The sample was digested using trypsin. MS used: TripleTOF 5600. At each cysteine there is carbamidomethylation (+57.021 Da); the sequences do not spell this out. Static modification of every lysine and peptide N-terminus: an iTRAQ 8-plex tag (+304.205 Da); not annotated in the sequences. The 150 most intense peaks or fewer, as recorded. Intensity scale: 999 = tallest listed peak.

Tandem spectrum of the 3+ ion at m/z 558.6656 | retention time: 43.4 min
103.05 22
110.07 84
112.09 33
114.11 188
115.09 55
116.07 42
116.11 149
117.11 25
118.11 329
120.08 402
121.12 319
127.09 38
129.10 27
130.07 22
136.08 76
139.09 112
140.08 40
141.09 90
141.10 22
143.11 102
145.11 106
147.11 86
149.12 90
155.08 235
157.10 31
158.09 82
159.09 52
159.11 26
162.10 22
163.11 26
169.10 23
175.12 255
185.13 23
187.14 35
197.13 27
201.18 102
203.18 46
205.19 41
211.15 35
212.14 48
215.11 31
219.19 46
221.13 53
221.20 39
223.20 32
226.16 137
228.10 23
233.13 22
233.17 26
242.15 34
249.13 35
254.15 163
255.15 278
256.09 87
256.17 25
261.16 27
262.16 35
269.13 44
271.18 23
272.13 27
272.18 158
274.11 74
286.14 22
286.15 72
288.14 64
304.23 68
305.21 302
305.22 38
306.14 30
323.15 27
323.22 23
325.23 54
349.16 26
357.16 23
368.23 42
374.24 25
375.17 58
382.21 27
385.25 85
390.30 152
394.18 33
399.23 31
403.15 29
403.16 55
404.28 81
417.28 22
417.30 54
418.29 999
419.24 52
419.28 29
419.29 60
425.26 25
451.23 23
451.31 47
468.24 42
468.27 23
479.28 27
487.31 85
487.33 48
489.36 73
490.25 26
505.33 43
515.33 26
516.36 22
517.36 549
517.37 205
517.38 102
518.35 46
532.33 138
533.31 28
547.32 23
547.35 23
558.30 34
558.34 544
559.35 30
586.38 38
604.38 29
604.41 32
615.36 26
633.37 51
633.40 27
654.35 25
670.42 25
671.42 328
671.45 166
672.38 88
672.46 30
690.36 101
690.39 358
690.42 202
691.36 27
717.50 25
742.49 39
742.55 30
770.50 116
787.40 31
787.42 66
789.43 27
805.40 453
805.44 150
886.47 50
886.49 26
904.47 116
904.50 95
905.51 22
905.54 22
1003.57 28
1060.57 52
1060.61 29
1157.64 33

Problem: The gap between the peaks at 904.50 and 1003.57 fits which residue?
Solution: The separation is 99.07, consistent with valine (V) at residue mass 99.07.

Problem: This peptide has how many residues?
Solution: It contains 13 residues.

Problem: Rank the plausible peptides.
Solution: IVPGVVDGTFLPR
Confidence: 99%

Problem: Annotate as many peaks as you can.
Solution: 175.12 [y(1)] | 272.18 [y(2)] | 385.25 [y(3)] | 532.33 [y(4)] | 633.37 [y(5)] | 690.39 [y(6)] | 805.44 [y(7)] | 904.50 [y(8)] | 1003.57 [y(9)] | 1060.57 [y(10)] | 1157.64 [y(11)] | 418.29 [b(1)] | 517.37 [b(2)] | 671.45 [b(4)] | 770.50 [b(5)] | 158.09 [y(1)-NH3] | 255.15 [y(2)-NH3] | 368.23 [y(3)-NH3] | 615.36 [y(5)-H2O] | 672.38 [y(6)-H2O] | 787.42 [y(7)-H2O] | 886.47 [y(8)-H2O] | 390.30 [a(1)] | 489.36 [a(2)] | 254.15 [internal-VPG] | 256.09 [internal-DGT-H2O] | 256.17 [internal-GVV] | 274.11 [internal-DGT] | 112.09 [immonium R-NH3] | 305.22 [cleaved tag] | 114.11 [reporter ion] | 116.11 [reporter ion] | 117.11 [reporter ion] | 118.11 [reporter ion] | 121.12 [reporter ion]

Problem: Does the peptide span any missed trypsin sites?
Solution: No.

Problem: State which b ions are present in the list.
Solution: b1, b2, b4 and b5.